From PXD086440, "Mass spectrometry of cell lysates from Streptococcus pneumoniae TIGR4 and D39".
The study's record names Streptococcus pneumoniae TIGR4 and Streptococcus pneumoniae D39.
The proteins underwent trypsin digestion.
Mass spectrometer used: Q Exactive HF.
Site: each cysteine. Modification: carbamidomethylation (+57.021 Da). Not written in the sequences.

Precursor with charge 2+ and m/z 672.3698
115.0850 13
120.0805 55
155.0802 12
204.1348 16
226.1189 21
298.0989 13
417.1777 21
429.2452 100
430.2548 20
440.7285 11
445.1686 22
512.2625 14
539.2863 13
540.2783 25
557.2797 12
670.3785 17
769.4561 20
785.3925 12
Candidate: QADFLVIQPQGK
Estimated probability: 90%
PTMs: none
Chemical formula: C61H98N16O18
Calculated mass: 1342.7245 Da
Explained intensity: 72%
Bonds covered: 4 of 11
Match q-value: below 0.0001
Protein's organism: Streptococcus pneumoniae
Neutral mass: 1342.725 Da
Order taken from the database: Q1-L5, I7-Q8, P9-Q10, G11-K12
Explained peaks:
  120.08 imm(F)
  204.13 y2
  226.12 internal QP
  298.10 b3-NH3
  429.25 y4
  445.17 b4-NH3
  540.28 y5-NH3
  557.28 b5-H2O
  670.38 y6
  769.46 y7